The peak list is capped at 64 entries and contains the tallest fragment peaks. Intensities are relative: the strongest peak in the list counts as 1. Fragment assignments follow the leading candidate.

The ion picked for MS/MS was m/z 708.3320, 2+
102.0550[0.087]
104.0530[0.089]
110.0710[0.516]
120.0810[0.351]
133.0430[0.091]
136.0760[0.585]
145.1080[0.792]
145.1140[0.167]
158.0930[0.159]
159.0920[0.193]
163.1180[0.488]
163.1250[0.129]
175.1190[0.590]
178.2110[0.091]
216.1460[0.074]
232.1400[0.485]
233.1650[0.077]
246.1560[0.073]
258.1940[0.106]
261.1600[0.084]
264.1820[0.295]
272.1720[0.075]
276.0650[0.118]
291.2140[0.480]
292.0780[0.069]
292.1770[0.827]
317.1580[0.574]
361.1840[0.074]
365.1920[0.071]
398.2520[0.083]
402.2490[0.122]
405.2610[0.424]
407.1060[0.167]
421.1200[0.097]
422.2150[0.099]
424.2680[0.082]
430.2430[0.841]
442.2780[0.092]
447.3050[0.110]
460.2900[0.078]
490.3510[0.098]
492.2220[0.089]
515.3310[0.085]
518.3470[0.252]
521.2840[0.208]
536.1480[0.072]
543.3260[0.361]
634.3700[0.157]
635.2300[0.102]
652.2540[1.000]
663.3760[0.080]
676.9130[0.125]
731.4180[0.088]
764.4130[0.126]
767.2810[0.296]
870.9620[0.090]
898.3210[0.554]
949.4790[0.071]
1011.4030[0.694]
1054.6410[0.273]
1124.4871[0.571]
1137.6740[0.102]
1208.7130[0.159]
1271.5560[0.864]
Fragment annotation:
y1: 175.1190
y2: 232.1400
y3: 361.1840
y4: 492.2220
y5: 652.2540
y6: 767.2810
y7: 898.3210
y8: 1011.4030
y9: 1124.4871
b1: 292.1770
b2: 405.2610
b3: 518.3470
b5: 764.4130
y1-NH3: 158.0930
y5-NH3: 635.2300
a1: 264.1820
a3: 490.3510
internal DC[Carbamidomethyl]: 276.0650
internal C[Carbamidomethyl]M: 292.0780
internal MDC[Carbamidomethyl]: 407.1060
internal C[Carbamidomethyl]ME: 421.1200
internal DC[Carbamidomethyl]ME: 536.1480
E immonium: 102.0550
M immonium: 104.0530
F immonium: 120.0810
C(cam) immonium: 133.0430
tag ion: 145.1080
Match: [iTRAQ4plex]-FILMDC[Carbamidomethyl]MEGR
Est. probability: 99%
Other contenders: none
Formula: C57[13C]3H98N15[15N]O17S3 | Monoisotopic mass: 1414.6529 Da | Mass error: -2.4 ppm | Share of listed intensity explained: 52% | Protein's organism: Mus musculus | Observed mass: 1414.649 Da | Order not fixed by the main ion series: none

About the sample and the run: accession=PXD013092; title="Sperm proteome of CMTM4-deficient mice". Source species: Mus musculus. Enzymatic digestion was performed using trypsin. Instrument of acquisition: Q Exactive.